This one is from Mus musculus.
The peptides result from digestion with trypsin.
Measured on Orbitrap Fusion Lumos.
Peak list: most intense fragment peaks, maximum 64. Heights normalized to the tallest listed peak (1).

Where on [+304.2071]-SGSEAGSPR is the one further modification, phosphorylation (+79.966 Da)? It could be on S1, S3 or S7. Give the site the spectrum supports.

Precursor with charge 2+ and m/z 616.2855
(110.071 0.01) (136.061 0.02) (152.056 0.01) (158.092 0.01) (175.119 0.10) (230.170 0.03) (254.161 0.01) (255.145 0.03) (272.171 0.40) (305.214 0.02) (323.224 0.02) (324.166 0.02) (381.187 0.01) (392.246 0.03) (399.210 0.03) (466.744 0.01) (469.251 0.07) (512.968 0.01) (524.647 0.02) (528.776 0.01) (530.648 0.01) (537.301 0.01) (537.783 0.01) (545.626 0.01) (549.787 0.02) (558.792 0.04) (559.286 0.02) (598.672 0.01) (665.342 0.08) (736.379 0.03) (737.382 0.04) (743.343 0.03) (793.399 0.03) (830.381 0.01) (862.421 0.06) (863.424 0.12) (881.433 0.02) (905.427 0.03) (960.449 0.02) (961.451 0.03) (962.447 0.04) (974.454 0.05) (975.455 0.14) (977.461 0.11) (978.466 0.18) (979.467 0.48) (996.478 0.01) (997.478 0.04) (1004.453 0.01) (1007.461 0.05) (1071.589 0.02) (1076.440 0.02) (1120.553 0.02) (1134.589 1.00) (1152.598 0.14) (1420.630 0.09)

Site = S7; peptide = [+304.2071]-SGSEAGS[+79.9663]PR. The evidence from b4 at 665.342, b5 at 736.379 and b6 at 793.399 fits S7 and not S3. Compatible with b1 at 392.246, b4 at 665.342 and b6 at 793.399: S7. Not compatible: S1.

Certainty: 99%
Identified fragments: 272.171 y2, 175.119 y1, 665.342 b4, 469.251 y5-H3PO4, 862.421 b7-H3PO4, 392.246 b1, 793.399 b6, 255.145 y2-NH3, 736.379 b5, 305.214 whole tag, 158.092 y1-NH3, 254.161 y2-H2O